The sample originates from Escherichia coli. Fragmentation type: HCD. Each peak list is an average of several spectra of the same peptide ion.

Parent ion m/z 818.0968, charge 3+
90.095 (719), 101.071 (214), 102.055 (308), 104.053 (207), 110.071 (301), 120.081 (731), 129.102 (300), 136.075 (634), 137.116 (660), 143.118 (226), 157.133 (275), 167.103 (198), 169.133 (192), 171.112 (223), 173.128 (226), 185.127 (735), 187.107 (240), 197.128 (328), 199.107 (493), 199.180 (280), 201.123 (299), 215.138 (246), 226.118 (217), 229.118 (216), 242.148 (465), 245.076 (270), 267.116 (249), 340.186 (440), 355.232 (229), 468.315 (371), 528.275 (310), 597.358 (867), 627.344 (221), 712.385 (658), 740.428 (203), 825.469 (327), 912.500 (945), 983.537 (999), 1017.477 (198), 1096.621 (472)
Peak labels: y1 185.127, y2 242.148, y3 355.232, y4 468.315, y5 597.358, y6 712.385, y7 825.469, y8 912.500, y9 983.537, y10 1096.621, b8 1017.477, a2 267.116, int. IG-CO 143.118, int. IG 171.112, int. SL-CO 173.128, int. IT-H2O 197.128, int. SL 201.123, int. IT 215.138, int. LD 229.118, int. DE 245.076, int. PEI 340.186, imm. E 102.055, imm. M 104.053, imm. Y 136.075
Shortlist:
* MYK(+8.01)ENITEPEILASLDELIGR(+10.01)	confident
Monoisotopic mass: 2451.2686 Da | Bond coverage: 11 of 20 | Source protein: Sulfite reductase [NADPH] hemoprotein beta-component (cysI, P17846) | Species: Escherichia coli